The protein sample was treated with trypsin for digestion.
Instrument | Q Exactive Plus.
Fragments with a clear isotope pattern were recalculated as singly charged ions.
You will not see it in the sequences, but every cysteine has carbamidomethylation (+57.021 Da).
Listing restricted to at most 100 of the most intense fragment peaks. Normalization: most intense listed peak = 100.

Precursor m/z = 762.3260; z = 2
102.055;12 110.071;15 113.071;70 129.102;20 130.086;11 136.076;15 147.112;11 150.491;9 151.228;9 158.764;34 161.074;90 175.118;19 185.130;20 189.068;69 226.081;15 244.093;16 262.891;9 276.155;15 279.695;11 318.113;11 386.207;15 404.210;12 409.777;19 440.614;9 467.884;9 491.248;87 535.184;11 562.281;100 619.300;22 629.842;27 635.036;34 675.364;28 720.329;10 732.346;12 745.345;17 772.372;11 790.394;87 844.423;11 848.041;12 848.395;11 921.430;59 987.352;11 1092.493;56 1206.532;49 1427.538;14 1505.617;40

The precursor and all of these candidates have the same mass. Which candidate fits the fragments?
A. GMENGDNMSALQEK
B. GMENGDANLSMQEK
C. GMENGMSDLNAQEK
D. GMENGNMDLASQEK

D.

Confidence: very strong
Assignments: {"y5": 562.281, "a2": 161.074, "y7": 790.394, "y4": 491.248, "b2": 189.068, "y8": 921.430, "y10": 1092.493, "y11": 1206.532, "y6": 675.364, "y1-18": 129.102, "int. LA": 185.130, "int. EN": 244.093, "y3-18": 386.207, "int. EN-18": 226.081, "y2": 276.155, "y3": 404.210, "immonium E": 102.055, "b3": 318.113, "y1": 147.112, "y7-18": 772.372, "y1-17": 130.086}